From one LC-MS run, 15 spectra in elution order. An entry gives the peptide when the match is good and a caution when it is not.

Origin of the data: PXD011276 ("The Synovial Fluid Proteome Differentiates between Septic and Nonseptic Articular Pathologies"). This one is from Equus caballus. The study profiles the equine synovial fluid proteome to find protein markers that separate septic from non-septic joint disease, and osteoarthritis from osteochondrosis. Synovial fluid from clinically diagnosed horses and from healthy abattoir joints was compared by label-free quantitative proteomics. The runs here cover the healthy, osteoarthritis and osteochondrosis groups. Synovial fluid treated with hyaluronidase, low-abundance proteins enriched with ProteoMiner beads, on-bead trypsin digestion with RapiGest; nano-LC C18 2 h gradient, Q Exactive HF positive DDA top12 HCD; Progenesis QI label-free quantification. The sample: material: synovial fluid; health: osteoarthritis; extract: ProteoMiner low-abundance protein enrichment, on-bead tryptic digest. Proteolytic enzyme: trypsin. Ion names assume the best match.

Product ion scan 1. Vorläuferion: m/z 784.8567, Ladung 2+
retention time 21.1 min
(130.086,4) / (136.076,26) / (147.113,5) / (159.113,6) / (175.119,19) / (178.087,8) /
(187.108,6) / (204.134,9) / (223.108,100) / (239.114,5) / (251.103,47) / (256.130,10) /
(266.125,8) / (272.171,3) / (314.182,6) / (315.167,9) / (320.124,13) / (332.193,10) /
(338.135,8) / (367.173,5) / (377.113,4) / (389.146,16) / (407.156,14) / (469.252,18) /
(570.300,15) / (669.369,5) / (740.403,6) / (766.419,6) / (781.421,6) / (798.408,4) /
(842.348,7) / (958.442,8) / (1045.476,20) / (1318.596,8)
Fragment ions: y1 (147.113); y2 (204.134); y3 (332.193); y4 (469.252); y5 (570.300); y6 (669.369); y7 (798.408); y8 (958.442); y9 (1045.476); y12 (1318.596); b2 (251.103); b3 (338.135); y1-NH3 (130.086); y2-NH3 (187.108); y3-H2O (314.182); y3-NH3 (315.167); b3-H2O (320.124); b4-H2O (407.156); a2 (223.108); int TH (239.114); int HQ (266.125); int THQ (367.173); int SC(cam)Q(deam) (377.113); int C(cam)Q(deam)V (389.146); Imm-Y (136.076)
Matches:
1. SYSSVSC(cam)Q(deam)VTHQGK: 99%

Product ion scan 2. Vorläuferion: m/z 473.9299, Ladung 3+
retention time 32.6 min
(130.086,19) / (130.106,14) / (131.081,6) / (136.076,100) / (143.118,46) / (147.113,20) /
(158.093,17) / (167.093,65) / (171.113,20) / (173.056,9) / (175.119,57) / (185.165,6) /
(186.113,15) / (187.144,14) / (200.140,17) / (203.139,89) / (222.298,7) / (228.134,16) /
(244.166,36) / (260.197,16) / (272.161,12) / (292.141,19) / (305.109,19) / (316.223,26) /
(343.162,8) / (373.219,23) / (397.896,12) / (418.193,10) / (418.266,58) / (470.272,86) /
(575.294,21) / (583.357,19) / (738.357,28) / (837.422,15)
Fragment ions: y1 (175.119); y3 (373.219); y4 (470.272); y5 (583.357); b2 (292.141); b5 (575.294); b6 (738.357); b7 (837.422); y1-NH3 (158.093); a1 (167.093); Imm-Y (136.076)
Matches:
1. H(cam)PPSVYVLPPTR: 40%
2. (cam)-HPPSVYVLPPTR: 30%
3. other: 30%

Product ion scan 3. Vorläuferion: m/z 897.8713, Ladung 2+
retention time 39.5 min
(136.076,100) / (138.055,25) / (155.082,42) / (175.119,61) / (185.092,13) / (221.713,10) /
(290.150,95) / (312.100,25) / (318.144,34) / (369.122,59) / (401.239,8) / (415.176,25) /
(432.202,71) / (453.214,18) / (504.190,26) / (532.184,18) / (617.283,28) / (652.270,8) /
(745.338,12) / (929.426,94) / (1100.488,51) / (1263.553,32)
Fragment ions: y1 (175.119); y3 (432.202); y5 (617.283); y6 (745.338); y8 (929.426); y10 (1100.488); y11 (1263.553); b3 (312.100); b4 (369.122); b5 (532.184); y3-NH3 (415.176); a5 (504.190); int PG (155.082); int PS (185.092); int PGY (318.144); int PGYYGN (652.270); Imm-Y (136.076)
Matches:
1. C(pyrocam)APGYYGNPSQGQPC(cam)R: 70%
2. other: 30%

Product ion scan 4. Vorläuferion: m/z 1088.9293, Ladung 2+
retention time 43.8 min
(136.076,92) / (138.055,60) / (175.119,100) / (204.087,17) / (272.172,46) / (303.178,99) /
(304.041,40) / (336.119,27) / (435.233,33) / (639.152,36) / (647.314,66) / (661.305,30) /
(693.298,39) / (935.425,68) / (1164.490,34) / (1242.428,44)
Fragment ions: y1 (175.119); y2 (303.178); y5 (693.298); y7 (935.425); y9 (1164.490); b2 (304.041); b5 (639.152); b10 (1242.428); int YDG (336.119); Imm-Y (136.076)
Matches:
1. C(pyrocam)C(cam)YDGAFRNDLETC(cam)EQR: 40%
2. other: 60%

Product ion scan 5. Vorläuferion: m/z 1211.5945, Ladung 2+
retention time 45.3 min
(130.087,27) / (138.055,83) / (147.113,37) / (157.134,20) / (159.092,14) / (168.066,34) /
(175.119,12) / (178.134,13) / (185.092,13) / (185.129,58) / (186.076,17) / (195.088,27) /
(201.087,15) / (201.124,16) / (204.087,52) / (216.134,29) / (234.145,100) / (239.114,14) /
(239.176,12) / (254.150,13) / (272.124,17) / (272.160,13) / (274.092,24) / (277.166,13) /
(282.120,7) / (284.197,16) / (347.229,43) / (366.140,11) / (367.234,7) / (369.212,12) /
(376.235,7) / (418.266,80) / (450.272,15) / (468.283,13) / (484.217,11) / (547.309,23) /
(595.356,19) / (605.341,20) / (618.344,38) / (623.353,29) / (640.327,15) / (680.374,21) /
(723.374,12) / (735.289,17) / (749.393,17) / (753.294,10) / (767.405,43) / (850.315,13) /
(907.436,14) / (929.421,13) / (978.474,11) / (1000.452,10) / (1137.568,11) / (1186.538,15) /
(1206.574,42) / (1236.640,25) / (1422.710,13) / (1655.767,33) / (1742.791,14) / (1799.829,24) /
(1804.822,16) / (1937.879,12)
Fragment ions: y1 (147.113); y2 (234.145); y3 (347.229); y4 (418.266); y5 (547.309); y6 (618.344); y9 (929.421); y10 (1000.452); y11 (1186.538); y15 (1655.767); y16 (1742.791); y17 (1799.829); b2 (185.129); b3 (284.197); b6 (623.353); b7 (680.374); b8 (767.405); b11 (1137.568); b12 (1236.640); b13 (1422.710); b17 (1804.822); y1-NH3 (130.087); y2-H2O (216.134); b4-H2O (367.234); b5-H2O (468.283); b6-H2O (605.341); b8-H2O (749.393); a2 (157.134); a6 (595.356); int SP (185.092); int HG (195.088); int AE (201.087); int VT (201.124); int TH (239.114); int AVT-H2O (254.150); int AEA (272.124); int AVT (272.160); int HGS (282.120); Imm-W (159.092)
Matches:
1. LAVTTHGSPC(cam)LVWASSDAEALSK with a sodium ion in place of a proton (+21.982 Da); the site is not settled: 90%

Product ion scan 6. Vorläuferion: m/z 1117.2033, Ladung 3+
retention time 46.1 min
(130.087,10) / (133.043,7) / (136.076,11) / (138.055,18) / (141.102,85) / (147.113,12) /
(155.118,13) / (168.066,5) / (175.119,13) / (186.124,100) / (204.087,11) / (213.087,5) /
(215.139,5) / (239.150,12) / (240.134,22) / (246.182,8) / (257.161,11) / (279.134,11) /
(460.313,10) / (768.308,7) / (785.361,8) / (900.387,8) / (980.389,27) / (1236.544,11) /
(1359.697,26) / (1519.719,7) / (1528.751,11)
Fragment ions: y1 (147.113); y2 (246.182); y4 (460.313); y12 (1359.697); y13 (1519.719); b1 (186.124); b2 (257.161); b12 (1236.544); y1-NH3 (130.087); b2-H2O (239.150); b2-NH3 (240.134); int PD (213.087); int TL (215.139); Imm-C(cam) (133.043)
Matches:
1. (cam)-KAPDAGGC(cam)VHADPDLGVLC(cam)PTGC(cam)QLQDTLVK: 40%
2. other: 60%

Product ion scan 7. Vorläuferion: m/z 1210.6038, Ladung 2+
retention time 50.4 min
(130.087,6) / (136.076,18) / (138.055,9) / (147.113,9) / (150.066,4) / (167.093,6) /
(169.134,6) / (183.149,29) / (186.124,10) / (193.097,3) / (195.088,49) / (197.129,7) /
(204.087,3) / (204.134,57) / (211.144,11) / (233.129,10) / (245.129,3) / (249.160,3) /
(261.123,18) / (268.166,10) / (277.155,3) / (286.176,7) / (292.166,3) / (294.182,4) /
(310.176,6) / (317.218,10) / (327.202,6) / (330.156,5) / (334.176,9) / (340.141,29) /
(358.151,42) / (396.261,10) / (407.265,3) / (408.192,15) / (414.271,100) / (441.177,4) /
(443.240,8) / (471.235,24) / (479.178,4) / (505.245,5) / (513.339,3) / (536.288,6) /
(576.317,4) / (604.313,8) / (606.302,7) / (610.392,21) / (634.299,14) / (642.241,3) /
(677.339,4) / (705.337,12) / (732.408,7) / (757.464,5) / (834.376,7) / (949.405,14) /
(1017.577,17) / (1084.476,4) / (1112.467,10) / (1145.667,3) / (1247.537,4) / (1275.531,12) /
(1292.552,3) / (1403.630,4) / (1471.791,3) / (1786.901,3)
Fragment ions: none
Matches: not identified

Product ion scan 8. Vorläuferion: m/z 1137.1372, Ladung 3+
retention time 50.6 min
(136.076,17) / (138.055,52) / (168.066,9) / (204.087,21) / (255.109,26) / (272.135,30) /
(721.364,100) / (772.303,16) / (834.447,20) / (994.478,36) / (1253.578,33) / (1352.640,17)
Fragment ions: y7 (721.364); y8 (834.447); y9 (994.478); y11 (1253.578); y12 (1352.640); b2 (272.135); b6 (772.303); b2-NH3 (255.109); Imm-Y (136.076)
Matches:
1. DRPC(cam)QN(deam)GGQC(cam)QDSESSSYVC(cam)VC(cam)LPGFTGSR: 55%
2. other: 45%

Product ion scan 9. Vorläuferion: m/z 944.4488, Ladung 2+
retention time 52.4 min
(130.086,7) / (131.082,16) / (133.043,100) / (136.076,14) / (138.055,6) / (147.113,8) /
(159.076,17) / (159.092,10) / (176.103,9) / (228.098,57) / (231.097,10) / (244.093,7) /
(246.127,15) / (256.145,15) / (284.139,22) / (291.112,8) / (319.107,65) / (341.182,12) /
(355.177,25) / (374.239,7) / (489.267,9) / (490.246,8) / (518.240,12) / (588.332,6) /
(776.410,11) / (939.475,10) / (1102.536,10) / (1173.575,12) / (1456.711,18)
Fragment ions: y1 (147.113); y3 (374.239); y4 (489.267); y5 (588.332); y7 (776.410); y8 (939.475); y9 (1102.536); y10 (1173.575); y12 (1456.711); b2 (159.076); b3 (319.107); y1-NH3 (130.086); a2 (131.082); a3 (291.112); int DQ (244.093); int PW-CO (256.145); int PW (284.139); int PWA (355.177); int PWAY (518.240); Imm-C(cam) (133.043); Imm-Y (136.076); Imm-W (159.092)
Matches:
1. SAC(cam)IPWAYYSTVDQVK: 99%

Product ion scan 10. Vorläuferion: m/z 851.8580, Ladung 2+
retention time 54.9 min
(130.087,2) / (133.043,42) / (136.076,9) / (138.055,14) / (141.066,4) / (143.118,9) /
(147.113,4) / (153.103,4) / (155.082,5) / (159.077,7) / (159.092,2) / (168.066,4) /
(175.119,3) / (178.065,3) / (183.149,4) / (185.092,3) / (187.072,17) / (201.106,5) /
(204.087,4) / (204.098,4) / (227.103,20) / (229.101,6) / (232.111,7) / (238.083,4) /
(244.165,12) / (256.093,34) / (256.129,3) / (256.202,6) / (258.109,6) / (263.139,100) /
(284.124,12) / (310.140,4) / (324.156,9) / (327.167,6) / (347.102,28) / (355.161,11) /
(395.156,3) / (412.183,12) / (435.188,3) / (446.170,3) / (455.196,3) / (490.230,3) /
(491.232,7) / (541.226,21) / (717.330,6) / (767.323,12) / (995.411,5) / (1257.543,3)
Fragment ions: y2 (263.139); y4 (491.232); y6 (717.330); y11 (1257.543); b2 (187.072); b3 (347.102); b4 (446.170); a2 (159.077); int PGE (284.124); int PEP (324.156); int QEP (355.161); int PGEQ (412.183); int PEPM (455.196); int PGEQE (541.226); Imm-C(cam) (133.043)
Matches:
1. GEC(cam)VPGEQEPEPMPF: 80%
2. other: 20%

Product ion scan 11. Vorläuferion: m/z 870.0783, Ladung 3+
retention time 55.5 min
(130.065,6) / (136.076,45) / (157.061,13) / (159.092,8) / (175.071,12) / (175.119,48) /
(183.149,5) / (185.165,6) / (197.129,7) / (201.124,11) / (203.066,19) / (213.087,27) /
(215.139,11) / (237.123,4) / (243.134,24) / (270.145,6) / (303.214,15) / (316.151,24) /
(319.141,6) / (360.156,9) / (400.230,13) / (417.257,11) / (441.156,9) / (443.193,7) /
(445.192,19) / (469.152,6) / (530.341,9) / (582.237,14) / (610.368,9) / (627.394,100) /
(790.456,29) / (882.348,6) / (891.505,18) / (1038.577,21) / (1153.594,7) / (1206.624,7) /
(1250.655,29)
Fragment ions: y1 (175.119); y2 (303.214); y3 (417.257); y4 (530.341); y5 (627.394); y6 (790.456); y7 (891.505); y8 (1038.577); y9 (1153.594); y10 (1250.655); b2 (203.066); b3 (316.151); b4 (469.152); b5 (582.237); b8 (882.348); y3-NH3 (400.230); y5-NH3 (610.368); a2 (175.071); a4 (441.156); int IS (201.124); int PD (213.087); int IE-CO (215.139); int IE (243.134); int NGF (319.141); int PDF (360.156); Imm-Y (136.076)
Matches:
1. SDIEIENGFISEPDFTYPLNKR and an aluminium ion in place of three protons (+23.958 Da), position not fixed by the fragments: 90%

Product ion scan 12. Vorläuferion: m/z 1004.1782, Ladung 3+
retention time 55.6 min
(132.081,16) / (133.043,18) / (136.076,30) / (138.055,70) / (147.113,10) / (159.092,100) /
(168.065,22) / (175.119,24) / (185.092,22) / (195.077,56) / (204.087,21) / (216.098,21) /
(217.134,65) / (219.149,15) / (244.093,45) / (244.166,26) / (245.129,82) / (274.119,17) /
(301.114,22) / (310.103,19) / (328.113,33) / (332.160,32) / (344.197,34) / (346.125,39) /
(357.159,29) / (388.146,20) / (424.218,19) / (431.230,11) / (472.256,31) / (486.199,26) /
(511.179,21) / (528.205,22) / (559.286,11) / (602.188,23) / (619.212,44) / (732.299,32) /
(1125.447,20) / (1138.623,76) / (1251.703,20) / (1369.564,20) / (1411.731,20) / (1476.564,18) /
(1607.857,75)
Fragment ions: y1 (147.113); y2 (244.166); y11 (1138.623); y12 (1251.703); y13 (1411.731); y15 (1607.857); b2 (244.093); b3 (301.114); b4 (388.146); b6 (619.212); b7 (732.299); a2 (216.098); int SPF (332.160); int PFV (344.197); int PVC(cam) (357.159); int SPFV (431.230); int PFVQ (472.256); Imm-C(cam) (133.043)
Matches:
1. (cam)-ADGSC(cam)ALLSPFVQPVC(cam)LPSSAVRPAEPK: 40%
2. other: 60%

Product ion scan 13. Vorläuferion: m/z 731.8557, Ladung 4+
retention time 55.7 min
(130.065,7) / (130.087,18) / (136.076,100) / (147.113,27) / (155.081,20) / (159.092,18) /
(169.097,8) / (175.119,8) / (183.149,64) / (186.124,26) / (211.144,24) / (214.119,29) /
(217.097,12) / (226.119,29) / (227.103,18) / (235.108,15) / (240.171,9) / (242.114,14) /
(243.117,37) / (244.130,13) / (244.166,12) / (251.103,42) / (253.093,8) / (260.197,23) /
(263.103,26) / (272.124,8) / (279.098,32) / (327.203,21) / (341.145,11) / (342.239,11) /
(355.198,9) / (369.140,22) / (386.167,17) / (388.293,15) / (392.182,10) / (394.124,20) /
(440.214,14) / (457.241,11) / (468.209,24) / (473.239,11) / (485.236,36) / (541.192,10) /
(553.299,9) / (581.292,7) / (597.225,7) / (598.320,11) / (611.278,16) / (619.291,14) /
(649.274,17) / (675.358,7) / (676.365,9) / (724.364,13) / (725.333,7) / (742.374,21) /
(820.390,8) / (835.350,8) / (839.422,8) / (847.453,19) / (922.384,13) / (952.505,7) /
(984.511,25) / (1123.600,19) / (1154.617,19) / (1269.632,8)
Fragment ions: y1 (147.113); y2 (260.197); y3 (388.293); y7 (847.453); y8 (984.511); y10 (1154.617); y11 (1269.632); b3 (272.124); b4 (386.167); b5 (485.236); b6 (598.320); b8 (742.374); b9 (839.422); b10 (952.505); y1-NH3 (130.087); b4-NH3 (369.140); b5-NH3 (468.209); b6-NH3 (581.292); b8-H2O (724.364); a3 (244.130); a5 (457.241); int SGP (242.114); int NVI (327.203); int ISGP (355.198); int DYD (394.124); int PIFD (473.239); int FDYD (541.192); Imm-Y (136.076)
Matches:
1. N(deam)GVNVISGPIFDYDYDGLHDTQDKIK: 90%

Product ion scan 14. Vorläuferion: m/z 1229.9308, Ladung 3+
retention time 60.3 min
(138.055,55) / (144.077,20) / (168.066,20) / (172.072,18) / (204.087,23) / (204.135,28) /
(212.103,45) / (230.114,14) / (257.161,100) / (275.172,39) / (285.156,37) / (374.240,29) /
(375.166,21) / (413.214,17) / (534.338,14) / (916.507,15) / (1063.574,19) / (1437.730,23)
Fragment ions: y2 (204.135); y3 (275.172); y4 (374.240); y10 (916.507); y11 (1063.574); y14 (1437.730); b1 (172.072); b2 (285.156); b3 (413.214); a1 (144.077); a2 (257.161); int PN (212.103); int TQ (230.114); int NYP (375.166)
Matches:
1. (cam)-NIQFNYPHTSVTDVTQNSFPNYFGGSEIVVAGK: 40%
2. other: 60%

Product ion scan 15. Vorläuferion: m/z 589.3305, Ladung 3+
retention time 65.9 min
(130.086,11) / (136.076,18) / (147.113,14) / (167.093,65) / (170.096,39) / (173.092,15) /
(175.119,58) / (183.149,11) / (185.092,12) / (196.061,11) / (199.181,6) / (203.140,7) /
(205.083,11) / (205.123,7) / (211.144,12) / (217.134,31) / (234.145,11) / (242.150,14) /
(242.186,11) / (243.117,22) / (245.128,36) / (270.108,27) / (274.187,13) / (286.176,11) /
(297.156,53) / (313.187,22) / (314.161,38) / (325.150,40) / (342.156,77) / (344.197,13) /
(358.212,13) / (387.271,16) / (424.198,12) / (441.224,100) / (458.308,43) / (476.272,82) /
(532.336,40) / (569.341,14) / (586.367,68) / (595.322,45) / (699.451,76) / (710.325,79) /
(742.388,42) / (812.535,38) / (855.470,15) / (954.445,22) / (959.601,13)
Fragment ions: y1 (175.119); y2 (274.187); y3 (387.271); y4 (458.308); y5 (586.367); y6 (699.451); y7 (812.535); y8 (959.601); b2 (342.156); b3 (441.224); b6 (710.325); b8 (954.445); y5-NH3 (569.341); a1 (167.093); a2 (314.161); int PF-CO (217.134); int LQ (242.150); int PF (245.128); int PGD (270.108); int LQA (313.187); int FVP (344.197); int PFL (358.212)
Matches:
1. (cam)-HFVPGDPFLLQALVR: 50%
2. H(cam)FVPGDPFLLQALVR: 20%
3. other: 30%